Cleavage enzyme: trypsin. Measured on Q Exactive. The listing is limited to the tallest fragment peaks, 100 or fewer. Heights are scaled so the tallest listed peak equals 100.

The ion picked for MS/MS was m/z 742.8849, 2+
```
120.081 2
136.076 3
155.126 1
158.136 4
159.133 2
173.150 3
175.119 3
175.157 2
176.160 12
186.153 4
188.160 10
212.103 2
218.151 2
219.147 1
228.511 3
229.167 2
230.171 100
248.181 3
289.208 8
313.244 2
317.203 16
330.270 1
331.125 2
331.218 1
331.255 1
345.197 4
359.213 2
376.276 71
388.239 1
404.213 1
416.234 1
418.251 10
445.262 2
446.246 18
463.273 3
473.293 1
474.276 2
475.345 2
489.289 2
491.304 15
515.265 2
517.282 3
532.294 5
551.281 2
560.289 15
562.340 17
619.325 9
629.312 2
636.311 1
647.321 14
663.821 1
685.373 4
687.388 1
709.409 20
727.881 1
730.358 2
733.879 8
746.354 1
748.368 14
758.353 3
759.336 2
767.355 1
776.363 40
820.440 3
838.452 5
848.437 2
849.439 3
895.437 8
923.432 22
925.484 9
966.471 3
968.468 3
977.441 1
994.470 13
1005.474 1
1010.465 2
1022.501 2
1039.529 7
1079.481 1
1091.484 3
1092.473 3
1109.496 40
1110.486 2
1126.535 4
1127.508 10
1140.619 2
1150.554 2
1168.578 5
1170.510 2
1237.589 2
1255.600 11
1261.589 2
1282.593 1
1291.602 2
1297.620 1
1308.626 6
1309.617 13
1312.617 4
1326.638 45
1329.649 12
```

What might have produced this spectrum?
(tmt)-SENSEFADK(tmt) (confidence 0.99)

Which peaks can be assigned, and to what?
376.276: y1
491.304: y2
562.340: y3
709.409: y4
838.452: y5
925.484: y6
1039.529: y7
1168.578: y8
317.203: b1
446.246: b2
560.289: b3
647.321: b4
776.363: b5
923.432: b6
994.470: b7
1109.496: b8
473.293: y2-H2O
474.276: y2-NH3
820.440: y5-H2O
1022.501: y7-NH3
1150.554: y8-H2O
629.312: b4-H2O
758.353: b5-H2O
759.336: b5-NH3
977.441: b7-NH3
1091.484: b8-H2O
1092.473: b8-NH3
289.208: a1
418.251: a2
532.294: a3
619.325: a4
748.368: a5
895.437: a6
966.471: a7
733.879: p-H2O 2+
331.125: int ENS
120.081: Imm-F
230.171: whole tag